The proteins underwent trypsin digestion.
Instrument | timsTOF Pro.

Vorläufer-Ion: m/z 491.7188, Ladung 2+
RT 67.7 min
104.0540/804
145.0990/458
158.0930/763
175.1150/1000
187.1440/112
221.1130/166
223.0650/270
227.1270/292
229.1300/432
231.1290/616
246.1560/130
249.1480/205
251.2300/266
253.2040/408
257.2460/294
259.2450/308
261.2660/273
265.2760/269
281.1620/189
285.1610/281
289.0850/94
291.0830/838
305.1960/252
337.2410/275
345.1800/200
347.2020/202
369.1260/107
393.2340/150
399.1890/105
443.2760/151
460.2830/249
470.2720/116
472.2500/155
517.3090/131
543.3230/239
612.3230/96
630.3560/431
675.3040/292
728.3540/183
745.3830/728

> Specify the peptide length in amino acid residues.
8 residues in total.

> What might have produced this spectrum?
- [+42.0106]-MDSM[+15.9949]LTAR	95%

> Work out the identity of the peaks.
104.0540  imm(M)
158.0930  y1-NH3
745.3830  y7-CH4SO
229.1300  y2-NH3
630.3560  y6-CH4SO
460.2830  y4
543.3230  y5-CH4SO
347.2020  y3
246.1560  y2
289.0850  b2

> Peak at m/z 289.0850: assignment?
The signal at m/z 289.0850 is annotated b2: the first 2 residues (MD), charge 1+.

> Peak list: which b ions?
b2.

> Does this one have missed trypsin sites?
The peptide contains none.

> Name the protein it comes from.
Alanine--tRNA ligase (Aars1, G3IG23), residues 1 to 8.